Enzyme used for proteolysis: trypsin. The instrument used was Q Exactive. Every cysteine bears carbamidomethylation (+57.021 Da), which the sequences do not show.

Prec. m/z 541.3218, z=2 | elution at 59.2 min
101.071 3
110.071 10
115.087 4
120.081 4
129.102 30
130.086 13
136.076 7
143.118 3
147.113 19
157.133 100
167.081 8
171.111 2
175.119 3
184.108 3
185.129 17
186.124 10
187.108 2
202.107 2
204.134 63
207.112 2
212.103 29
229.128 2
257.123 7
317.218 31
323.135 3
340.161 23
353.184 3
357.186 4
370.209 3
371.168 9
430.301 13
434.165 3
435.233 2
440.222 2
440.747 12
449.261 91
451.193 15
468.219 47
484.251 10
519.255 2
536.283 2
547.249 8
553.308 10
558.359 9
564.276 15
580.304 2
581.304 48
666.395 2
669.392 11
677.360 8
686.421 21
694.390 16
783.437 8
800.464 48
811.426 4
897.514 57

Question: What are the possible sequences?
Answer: AIPNQQIIGK (prob. 99%)

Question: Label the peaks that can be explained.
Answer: {"147.113": "y1", "204.134": "y2", "317.218": "y3", "430.301": "y4", "558.359": "y5", "686.421": "y6", "800.464": "y7", "897.514": "y8", "449.261": "y8^2", "185.129": "b2", "129.102": "y1-H2O", "130.086": "y1-NH3", "186.124": "y2-H2O", "187.108": "y2-NH3", "669.392": "y6-NH3", "783.437": "y7-NH3", "440.747": "y8-NH3^2", "157.133": "a2", "143.118": "int. IG-CO", "171.111": "int. IG", "184.108": "int. PN-CO", "212.103": "int. PN", "229.128": "int. QQ-CO", "257.123": "int. QQ", "340.161": "int. PNQ", "370.209": "int. QQI", "371.168": "int. NQQ", "468.219": "int. PNQQ", "484.251": "int. NQQI", "581.304": "int. PNQQI", "694.390": "int. PNQQII", "101.071": "imm Q"}

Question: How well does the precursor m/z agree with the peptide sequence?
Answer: Error -0.1 ppm vs. calculated m/z 541.3218.